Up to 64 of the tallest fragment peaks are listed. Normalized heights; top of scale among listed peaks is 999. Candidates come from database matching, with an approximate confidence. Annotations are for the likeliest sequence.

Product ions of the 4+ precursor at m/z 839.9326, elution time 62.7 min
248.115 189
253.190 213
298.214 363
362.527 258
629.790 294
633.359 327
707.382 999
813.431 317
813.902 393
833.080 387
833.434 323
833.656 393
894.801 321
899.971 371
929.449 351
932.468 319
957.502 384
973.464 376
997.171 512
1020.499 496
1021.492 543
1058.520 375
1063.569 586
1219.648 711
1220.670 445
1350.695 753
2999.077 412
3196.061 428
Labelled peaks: 633.359 -> y(5)+ | 1063.569 -> y(9)+ | 1219.648 -> y(11)+ | 1350.695 -> y(12)+ | 813.431 -> y(14)++ | 833.080 -> y(22)+++ | 1020.499 -> y(28)+++ | 298.214 -> b(3)+
Likeliest peptide: ALIAAEYAGVKIEESADFQMGVTNKSPEFLK
ID confidence: 60%
Next best: none of these 40%
Observed mass: 3355.701 Da

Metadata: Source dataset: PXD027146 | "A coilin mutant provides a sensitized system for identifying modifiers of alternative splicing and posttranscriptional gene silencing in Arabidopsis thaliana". Organism(s): Arabidopsis thaliana. Conditions of this sample: strain: Col-0; material: seedlings; time: 2 weeks old. For digestion, trypsin was used. Fragmentation by HCD; spectra measured on Q Exactive.